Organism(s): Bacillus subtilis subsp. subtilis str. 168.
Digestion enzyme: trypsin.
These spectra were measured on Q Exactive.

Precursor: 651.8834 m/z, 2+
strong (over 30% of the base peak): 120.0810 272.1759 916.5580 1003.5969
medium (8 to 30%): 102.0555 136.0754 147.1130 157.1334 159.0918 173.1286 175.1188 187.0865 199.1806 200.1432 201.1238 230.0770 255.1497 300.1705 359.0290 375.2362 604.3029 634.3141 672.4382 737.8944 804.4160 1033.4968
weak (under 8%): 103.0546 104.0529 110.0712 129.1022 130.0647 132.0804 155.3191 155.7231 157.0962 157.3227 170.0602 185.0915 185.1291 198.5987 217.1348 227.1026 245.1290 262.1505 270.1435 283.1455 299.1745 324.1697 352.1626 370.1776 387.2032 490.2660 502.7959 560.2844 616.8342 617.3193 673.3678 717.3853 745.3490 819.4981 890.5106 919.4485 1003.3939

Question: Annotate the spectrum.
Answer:
y1 +R: 175.1188
y6: 672.4382
y7 +F: 819.4981
y8 +P: 916.5580
y9 +S: 1003.5969
b2 +WI: 300.1705
b3 +S: 387.2032
a2: 272.1759
internal SP-CO: 157.0962
internal IS-CO: 173.1286
internal SP: 185.0915
internal IS: 201.1238
internal PF-CO: 217.1348
internal PF: 245.1290
immonium F: 120.0810
immonium W: 159.0918

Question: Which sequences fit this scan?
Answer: WISPFGLTLIR
Posterior probability: 99%